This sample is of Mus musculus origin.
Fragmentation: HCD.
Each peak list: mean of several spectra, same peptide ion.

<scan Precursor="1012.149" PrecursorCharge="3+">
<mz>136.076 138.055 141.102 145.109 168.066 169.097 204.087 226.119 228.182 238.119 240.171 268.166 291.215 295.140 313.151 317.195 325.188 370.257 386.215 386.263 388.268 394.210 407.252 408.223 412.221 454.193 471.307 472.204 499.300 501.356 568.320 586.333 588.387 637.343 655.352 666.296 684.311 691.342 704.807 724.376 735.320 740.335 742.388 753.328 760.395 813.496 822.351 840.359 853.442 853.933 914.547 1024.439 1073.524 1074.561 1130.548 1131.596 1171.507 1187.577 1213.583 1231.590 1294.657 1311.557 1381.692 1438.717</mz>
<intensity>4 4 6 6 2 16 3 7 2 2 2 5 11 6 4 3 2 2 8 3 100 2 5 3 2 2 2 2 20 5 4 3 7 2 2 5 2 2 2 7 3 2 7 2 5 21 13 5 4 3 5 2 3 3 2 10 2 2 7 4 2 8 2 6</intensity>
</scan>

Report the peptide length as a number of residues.
The peptide has 27 residues.

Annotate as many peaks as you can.
136.08  imm(Y)
141.10  PA-CO internal
145.11  cleaved tag
169.10  PA internal
226.12  PQ internal
268.17  PAV internal
291.22  y1
295.14  PQS-H2O internal
313.15  PQS internal
317.20  b2
325.19  PAVG internal
370.26  y2-H2O
386.22  b3-H3PO4
388.27  y2
407.25  y6²⁺
412.22  PAVGS internal
472.20  PSEGT internal
499.30  b4-H3PO4
501.36  y3
586.33  b5-H3PO4
588.39  y4
666.30  b5-H2O
684.31  b5
691.34  y11²⁺
753.33  b6-H2O
760.40  b7-H3PO4
813.50  y6
840.36  b7-H2O
853.44  y15²⁺
853.93  y15²⁺ isotope
914.55  y7
1024.44  b9-H2O
1073.52  b10-H3PO4
1074.56  y8
1130.55  b11-H3PO4
1131.60  y9
1171.51  b10
1231.59  b12-H3PO4
1294.66  y10
1311.56  b12-H2O
1381.69  y11
1438.72  y12

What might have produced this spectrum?
[iTRAQ4plex]-TAS[Phospho]ISSSPSEGTPAVGSYGC[Carbamidomethyl]TPQSLPK[iTRAQ4plex]
Probability correct: 0.95

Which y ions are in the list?
y1, y2, y3, y4, y6, y7, y8, y9, y10, y11, y12 and y15.

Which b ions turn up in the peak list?
b2, b5 and b10.